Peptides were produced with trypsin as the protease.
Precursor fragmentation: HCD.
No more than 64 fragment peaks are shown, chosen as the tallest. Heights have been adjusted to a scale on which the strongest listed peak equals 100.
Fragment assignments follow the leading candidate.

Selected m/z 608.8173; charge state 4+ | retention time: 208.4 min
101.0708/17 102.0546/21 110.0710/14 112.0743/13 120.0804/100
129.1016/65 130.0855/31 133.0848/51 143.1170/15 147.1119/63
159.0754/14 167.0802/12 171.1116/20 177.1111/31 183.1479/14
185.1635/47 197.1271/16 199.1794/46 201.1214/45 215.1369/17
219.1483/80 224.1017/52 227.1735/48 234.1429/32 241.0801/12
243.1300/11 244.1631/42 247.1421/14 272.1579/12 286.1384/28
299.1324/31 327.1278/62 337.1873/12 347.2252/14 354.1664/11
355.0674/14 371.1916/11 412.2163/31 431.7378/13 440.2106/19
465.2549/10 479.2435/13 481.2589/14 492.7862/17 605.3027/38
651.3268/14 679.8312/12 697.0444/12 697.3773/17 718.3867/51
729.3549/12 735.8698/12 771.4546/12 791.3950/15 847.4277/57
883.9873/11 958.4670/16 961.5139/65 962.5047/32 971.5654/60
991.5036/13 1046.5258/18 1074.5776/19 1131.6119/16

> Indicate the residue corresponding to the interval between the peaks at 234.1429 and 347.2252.
Difference 113.0823, in line with leucine or isoleucine (L/I) (residue mass 113.0841).

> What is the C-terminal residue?
The residue is lysine (K).

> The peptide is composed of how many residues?
The peptide has 24 residues.

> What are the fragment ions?
147.1119: y_1
234.1429: y_2
347.2252: y_3
605.3027: y_5
718.3867: y_6
847.4277: y_7
1046.5258: y_9
651.3268: y_12²⁺
679.8312: y_13²⁺
327.1278: b_4
440.2106: b_5
791.3950: b_8
961.5139: b_10
481.2589: b_10²⁺
1074.5776: b_11
1131.6119: b_12
129.1016: y_1-H2O
130.0855: y_1-NH3
958.4670: y_8-NH3
479.2435: y_8-H2O²⁺
299.1324: a_4
412.2163: a_5
272.1579: TVA internal
371.1916: QEL internal
101.0708: imm Q
102.0546: imm E
110.0710: imm H

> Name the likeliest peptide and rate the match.
1. [Gln->pyro-Glu]-QSGAIIHTVALGPSAAQELEELSK - 0.99